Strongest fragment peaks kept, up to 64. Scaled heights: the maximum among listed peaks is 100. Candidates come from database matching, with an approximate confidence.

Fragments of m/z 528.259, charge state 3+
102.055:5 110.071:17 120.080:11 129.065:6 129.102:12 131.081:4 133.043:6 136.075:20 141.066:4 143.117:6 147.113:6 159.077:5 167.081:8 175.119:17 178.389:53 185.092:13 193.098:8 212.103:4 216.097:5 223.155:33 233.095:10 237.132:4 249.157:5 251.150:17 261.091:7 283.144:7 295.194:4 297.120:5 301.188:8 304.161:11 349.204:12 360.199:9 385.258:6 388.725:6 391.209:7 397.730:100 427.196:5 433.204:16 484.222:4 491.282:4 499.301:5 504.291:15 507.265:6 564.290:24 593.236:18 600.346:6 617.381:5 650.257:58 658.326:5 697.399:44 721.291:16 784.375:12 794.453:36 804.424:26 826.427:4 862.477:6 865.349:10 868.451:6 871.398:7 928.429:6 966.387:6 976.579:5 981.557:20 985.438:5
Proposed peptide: GPVHIITGSAGC(+57.02)EER 0.99
Mods: carbamidomethylation on C12 | Formula: C65H107N21O23S | Theoretical neutral mass: 1581.7569 Da | Intensity explained: 26% | Bonds covered: 10 of 14 | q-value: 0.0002 | Source protein: Acid phosphatase type 7 (ACP7, Q6ZNF0) | Location: 362-376 | Order not fixed by the main ion series: G1-H4, G8-S9
Fragment matches: y5 650.257; y4 593.236; imm(H) 110.071; y1 175.119; y3 433.204; y6 721.291; b5 504.291; y2 304.161; y8 865.349; b4 391.209; b9 862.477; y9 966.387; imm(C(cam)) 133.043; b6 617.381; y4^2 297.120; int. GSA 216.097; imm(E) 102.055

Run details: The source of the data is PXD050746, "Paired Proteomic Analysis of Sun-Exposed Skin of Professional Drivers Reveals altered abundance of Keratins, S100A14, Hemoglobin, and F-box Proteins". This sample is of Homo sapiens origin. Experimental condition: material: facial skin (microdermabrasion sample). Proteolysis: trypsin. Acquired on Orbitrap Fusion Lumos with HCD.